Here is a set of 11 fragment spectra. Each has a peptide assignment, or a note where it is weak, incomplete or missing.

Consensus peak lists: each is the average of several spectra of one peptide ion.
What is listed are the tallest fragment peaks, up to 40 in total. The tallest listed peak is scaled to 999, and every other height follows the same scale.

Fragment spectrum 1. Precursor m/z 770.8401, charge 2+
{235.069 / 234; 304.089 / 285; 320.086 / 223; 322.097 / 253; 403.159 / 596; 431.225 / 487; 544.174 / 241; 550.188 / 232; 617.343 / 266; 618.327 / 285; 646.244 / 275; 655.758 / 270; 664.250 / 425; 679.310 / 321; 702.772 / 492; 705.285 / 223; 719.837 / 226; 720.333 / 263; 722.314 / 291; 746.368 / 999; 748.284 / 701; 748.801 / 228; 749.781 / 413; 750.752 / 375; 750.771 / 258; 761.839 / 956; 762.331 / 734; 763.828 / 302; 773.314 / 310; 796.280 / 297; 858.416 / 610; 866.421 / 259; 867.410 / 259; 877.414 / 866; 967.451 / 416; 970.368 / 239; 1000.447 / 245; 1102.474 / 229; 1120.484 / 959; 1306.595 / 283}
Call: SM[+15.9949]SVDQMESVAQGR (very strong)
Backbone bonds with an ion: 7 of 13
Fragment assignments:
431.23 y4+
617.34 y6+
746.37 y7+
877.41 y8+
1120.48 y10+
1306.60 y12+
235.07 b2+
322.10 b3+
664.25 b6+
1102.47 y10-H2O+
304.09 b3-H2O+
403.16 b4-H2O+
646.24 b6-H2O+
761.84 p-H2O++
762.33 p-NH3++

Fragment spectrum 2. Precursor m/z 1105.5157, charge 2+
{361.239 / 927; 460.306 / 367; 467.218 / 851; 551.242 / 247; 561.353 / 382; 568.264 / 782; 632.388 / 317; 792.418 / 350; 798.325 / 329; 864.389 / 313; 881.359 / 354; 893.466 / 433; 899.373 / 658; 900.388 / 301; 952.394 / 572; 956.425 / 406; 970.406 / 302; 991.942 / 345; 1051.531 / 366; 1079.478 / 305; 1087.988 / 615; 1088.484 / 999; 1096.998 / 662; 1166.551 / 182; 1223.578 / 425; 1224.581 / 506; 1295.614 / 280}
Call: QVAN[+0.9840]ATNDTAGDGTTC[+57.0215]ATVLTK (weak); or QVANATN[+0.9840]DTAGDGTTC[+57.0215]ATVLTK (very weak)
Fragment assignments under the best match:
361.24 y3+
460.31 y4+
561.35 y5+
632.39 y6+
792.42 y7+
893.47 y8+
1051.53 y10+
1166.55 y11+
1223.58 y12+
956.43 y19++
991.94 y20++
467.22 b5-H2O+
568.26 b6-H2O+
798.33 b8-NH3+
970.41 b10-NH3+
1097.00 p-NH3++
1224.58 y12+ 13C

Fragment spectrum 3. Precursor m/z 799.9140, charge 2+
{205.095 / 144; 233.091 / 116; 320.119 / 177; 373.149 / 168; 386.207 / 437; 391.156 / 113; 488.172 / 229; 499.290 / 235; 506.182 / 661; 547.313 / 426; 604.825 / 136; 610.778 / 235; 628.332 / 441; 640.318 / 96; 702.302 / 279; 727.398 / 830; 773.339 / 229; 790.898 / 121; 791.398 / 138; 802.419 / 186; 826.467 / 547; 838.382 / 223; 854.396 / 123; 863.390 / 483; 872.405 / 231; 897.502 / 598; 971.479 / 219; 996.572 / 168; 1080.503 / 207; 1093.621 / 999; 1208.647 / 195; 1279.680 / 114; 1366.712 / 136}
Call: TMSADPVAVVELPNR (very strong)
Backbone bonds with an ion: 11 of 14
Fragment assignments:
386.21 y3+
499.29 y4+
628.33 y5+
727.40 y6+
826.47 y7+
897.50 y8+
996.57 y9+
1093.62 y10+
547.31 y10++
1208.65 y11+
604.83 y11++
1279.68 y12+
1366.71 y13+
233.09 b2+
320.12 b3+
391.16 b4+
506.18 b5+
702.30 b7+
773.34 b8+
872.41 b9+
971.48 b10+
373.15 b4-H2O+
488.17 b5-H2O+
854.40 b9-H2O+
205.10 a2+
790.90 p-H2O++
791.40 p-NH3++

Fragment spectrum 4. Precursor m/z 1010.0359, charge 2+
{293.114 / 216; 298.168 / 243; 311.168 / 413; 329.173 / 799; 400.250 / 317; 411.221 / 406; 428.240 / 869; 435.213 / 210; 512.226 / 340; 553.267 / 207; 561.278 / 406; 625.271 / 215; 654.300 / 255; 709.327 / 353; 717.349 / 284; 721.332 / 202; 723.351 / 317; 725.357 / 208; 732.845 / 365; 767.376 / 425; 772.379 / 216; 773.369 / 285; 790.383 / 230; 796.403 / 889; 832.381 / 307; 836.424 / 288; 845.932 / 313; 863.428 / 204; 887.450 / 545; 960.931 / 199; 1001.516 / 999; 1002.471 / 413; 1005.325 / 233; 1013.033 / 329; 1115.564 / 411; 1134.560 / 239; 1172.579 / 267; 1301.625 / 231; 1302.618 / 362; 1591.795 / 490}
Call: QSLVPLGSVEELLAAYDSK (strong)
Backbone bonds with an ion: 5 of 18
Fragment assignments:
512.23 y4+
654.30 y6+
767.38 y7+
1591.80 y15+
796.40 y15++
845.93 y16++
329.17 b3+
428.24 b4+
863.43 y8-NH3+
311.17 b3-H2O+
411.22 b4-NH3+
400.25 a4+
1001.52 p-NH3++

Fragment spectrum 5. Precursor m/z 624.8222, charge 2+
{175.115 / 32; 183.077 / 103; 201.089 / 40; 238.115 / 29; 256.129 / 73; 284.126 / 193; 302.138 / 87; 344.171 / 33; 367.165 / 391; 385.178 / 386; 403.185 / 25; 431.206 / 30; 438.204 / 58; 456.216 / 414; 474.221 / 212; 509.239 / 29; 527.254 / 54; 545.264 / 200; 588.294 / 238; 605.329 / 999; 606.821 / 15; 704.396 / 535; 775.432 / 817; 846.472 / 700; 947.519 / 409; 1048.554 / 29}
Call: [+42.0106]-SATTAAVPFWR (very strong)
Backbone bonds with an ion: 6 of 10
Fragment assignments:
605.33 y4+
704.40 y5+
775.43 y6+
846.47 y7+
947.52 y8+
1048.55 y9+
201.09 b2+
302.14 b3+
403.19 b4+
474.22 b5+
545.26 b6+
344.17 y2-NH3+
588.29 y4-NH3+
183.08 b2-H2O+
284.13 b3-H2O+
385.18 b4-H2O+
456.22 b5-H2O+
527.25 b6-H2O+
431.21 int(PFW)

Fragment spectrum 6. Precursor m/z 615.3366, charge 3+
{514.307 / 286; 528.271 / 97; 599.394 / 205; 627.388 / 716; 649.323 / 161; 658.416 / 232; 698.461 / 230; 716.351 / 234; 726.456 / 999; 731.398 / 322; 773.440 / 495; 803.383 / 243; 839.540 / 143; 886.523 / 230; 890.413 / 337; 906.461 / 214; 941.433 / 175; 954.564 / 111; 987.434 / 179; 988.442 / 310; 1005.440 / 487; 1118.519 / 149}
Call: RPLFLVIDSSTSYAFK (very strong)
Backbone bonds with an ion: 8 of 15
Fragment assignments:
528.27 y4+
716.35 y6+
803.38 y7+
890.41 y8+
1005.44 y9+
1118.52 y10+
514.31 b4+
627.39 b5+
726.46 b6+
839.54 b7+
954.56 b8+
987.43 y9-H2O+
599.39 a5+
698.46 a6+

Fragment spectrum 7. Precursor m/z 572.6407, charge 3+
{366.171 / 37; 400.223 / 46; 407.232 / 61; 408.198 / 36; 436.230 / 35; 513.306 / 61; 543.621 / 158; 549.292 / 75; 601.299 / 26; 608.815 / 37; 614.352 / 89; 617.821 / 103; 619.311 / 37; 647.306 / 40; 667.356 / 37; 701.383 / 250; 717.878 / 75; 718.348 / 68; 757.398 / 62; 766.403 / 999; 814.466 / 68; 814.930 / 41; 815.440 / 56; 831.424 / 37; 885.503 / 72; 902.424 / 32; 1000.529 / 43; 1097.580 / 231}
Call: SPPTVHPDALSTLQPR (very strong)
Backbone bonds with an ion: 13 of 15
Fragment assignments:
400.22 y3+
513.31 y4+
614.35 y5+
701.38 y6+
814.47 y7+
885.50 y8+
1000.53 y9+
1097.58 y10+
549.29 y10++
617.82 y11++
667.36 y12++
717.88 y13++
766.40 y14++
814.93 y15++
543.62 y15+++
619.31 b6+
902.42 b9+
608.82 y11-H2O++
757.40 y14-H2O++
601.30 b6-H2O+
647.31 int(PTVHPD)
815.44 y15++ 13C

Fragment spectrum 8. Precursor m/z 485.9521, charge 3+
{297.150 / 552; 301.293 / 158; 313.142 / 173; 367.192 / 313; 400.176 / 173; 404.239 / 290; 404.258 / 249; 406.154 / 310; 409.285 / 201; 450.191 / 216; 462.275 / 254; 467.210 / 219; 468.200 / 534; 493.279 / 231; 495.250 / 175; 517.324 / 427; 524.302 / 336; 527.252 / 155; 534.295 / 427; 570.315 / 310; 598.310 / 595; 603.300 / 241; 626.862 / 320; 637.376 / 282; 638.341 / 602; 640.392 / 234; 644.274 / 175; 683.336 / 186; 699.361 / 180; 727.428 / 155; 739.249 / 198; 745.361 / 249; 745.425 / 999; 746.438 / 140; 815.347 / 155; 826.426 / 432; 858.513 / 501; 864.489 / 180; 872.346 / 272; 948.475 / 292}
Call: TSPQAILDLITVGK (strong)
Backbone bonds with an ion: 5 of 13
Fragment assignments:
404.26 y4+
517.32 y5+
745.43 y7+
858.51 y8+
598.31 b6+
826.43 b8+
727.43 y7-H2O+
467.21 b5-H2O+
468.20 b5-NH3+
570.32 a6+
297.15 int(PQA)
313.14 int(SPQ)
638.34 int(PQAILD)
746.44 y7+ 13C

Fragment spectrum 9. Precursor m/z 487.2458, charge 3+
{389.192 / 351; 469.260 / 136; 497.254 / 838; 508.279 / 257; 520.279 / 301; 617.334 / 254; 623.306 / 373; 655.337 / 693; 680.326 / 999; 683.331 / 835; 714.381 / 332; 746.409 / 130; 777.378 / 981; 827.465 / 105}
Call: RWPGWPGDSVFR (strong)
Backbone bonds with an ion: 5 of 11
Fragment assignments:
508.28 y4+
623.31 y5+
680.33 y6+
777.38 y7+
389.19 y7++
497.25 b4+
683.33 b5+
469.26 a4+
655.34 a5+

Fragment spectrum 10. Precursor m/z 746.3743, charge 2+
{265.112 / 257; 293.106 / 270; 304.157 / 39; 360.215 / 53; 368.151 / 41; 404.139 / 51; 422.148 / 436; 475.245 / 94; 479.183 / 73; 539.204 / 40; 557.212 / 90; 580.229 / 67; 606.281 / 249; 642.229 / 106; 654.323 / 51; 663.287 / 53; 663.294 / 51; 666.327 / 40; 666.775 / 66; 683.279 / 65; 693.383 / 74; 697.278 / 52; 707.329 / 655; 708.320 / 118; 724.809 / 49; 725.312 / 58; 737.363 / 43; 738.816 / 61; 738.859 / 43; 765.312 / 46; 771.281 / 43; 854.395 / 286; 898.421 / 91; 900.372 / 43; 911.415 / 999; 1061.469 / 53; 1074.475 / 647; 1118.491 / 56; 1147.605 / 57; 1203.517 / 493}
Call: SPC[+57.0215]LGFHGYVLGGK (strong)
Backbone bonds with an ion: 4 of 13
Fragment assignments:
693.38 y7+
1147.61 y11+
654.32 y12++
1118.49 b10+
737.36 p-H2O++

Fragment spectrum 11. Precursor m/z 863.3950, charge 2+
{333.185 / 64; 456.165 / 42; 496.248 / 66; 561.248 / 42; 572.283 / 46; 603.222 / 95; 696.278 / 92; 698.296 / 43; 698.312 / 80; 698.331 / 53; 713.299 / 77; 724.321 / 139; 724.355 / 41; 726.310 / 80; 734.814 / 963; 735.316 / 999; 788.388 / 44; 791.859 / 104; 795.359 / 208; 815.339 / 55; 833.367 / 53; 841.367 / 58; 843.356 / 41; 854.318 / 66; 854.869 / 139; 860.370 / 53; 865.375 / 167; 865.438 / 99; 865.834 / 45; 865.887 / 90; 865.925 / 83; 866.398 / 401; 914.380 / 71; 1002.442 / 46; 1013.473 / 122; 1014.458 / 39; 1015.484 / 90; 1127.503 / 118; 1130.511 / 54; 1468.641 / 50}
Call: SGLPDENFAANNYASR (very strong)
Backbone bonds with an ion: 8 of 15
Fragment assignments:
333.19 y3+
496.25 y4+
724.32 y6+
795.36 y7+
866.40 y8+
1013.47 y9+
1127.50 y10+
1468.64 y13+
734.81 y13++
713.30 b7+
860.37 b8+
1002.44 b10+
726.31 y13-NH3++
696.28 b7-NH3+
843.36 b8-NH3+
914.38 b9-NH3+
854.87 p-NH3++
456.17 int(PDEN)
735.32 y13++ 13C

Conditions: Derived from Zea mays. Fragmentation was carried out by CID.